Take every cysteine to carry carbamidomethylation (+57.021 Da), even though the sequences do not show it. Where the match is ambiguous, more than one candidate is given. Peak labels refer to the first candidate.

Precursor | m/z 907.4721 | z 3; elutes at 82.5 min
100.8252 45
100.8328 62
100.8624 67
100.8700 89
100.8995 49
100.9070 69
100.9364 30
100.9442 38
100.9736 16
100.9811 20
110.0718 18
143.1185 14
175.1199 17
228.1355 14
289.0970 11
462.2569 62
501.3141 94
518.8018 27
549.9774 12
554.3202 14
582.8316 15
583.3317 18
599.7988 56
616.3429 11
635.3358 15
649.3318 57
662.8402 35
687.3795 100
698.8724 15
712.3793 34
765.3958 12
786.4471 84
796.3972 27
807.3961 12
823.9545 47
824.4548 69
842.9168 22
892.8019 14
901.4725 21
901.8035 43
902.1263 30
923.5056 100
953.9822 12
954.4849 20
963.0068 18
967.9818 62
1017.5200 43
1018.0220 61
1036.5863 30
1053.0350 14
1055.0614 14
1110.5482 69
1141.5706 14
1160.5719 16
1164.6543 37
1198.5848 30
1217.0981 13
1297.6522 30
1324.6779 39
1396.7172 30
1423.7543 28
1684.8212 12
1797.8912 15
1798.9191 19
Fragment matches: y1 +R = 175.1199, y4 +VNL = 501.3141, y5 +D = 616.3429, y6 +A = 687.3795, y7 +V = 786.4471, y8 +H = 923.5056, y8^2 = 462.2569, y9 +L = 1036.5863, y9^2 = 518.8018, y10^2 +A = 554.3202, y11 +G = 1164.6543, y11^2 = 582.8316, y12 +C = 1324.6779, y12^2 = 662.8402, y13 +V = 1423.7543, y13^2 = 712.3793, y18^2 = 963.0068, b2 +VQ = 228.1355, b7 = 796.3972, b10 +TML = 1141.5706, b11 +G = 1198.5848, b11^2 = 599.7988, b12 +V = 1297.6522, b12^2 = 649.3318, b13 +V = 1396.7172, b13^2 = 698.8724, b15^2 +CG = 807.3961, b16 +A = 1684.8212, b16^2 = 842.9168, b17 +L = 1797.8912, b18^2 +H = 967.9818, b19^2 +V = 1017.5200, b20^2 +A = 1053.0350, b21^2 +D = 1110.5482, b23^2 +VN = 1217.0981, y18-NH3^2 = 954.4849, parent-H2O^3 = 901.4725, parent-NH3^3 = 901.8035, internal CGA = 289.0970, H immonium = 110.0718, y11^2+i = 583.3317, b19^2+i = 1018.0220
Leading candidate: VQAERPDTMLGVVCGALHVADVNLR (confidence 99%)
Precursor mass error: +1.7 ppm
Intensity explained: 66%
Bonds covered: 16 of 24
Residues the ladder does not order: V1-Q2, A3-D7, T8-L10, V22-N23

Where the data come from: This one is from Rattus norvegicus. Biotin-treated DIV14 neurons expressing BirA* fusions; streptavidin bead capture, on-bead reduction, alkylation and trypsin digestion, C18 ZipTip cleanup; nanoLC on 15-cm EasySpray C18, 90-min gradient, Q Exactive Plus data-dependent top-10 HCD, spectral counting. Sample conditions: strain: Sprague-Dawley; material: primary hippocampal neurons; extract: streptavidin pull-down of biotinylated proteins. Digestion protease: trypsin. Fragmentation was carried out by HCD.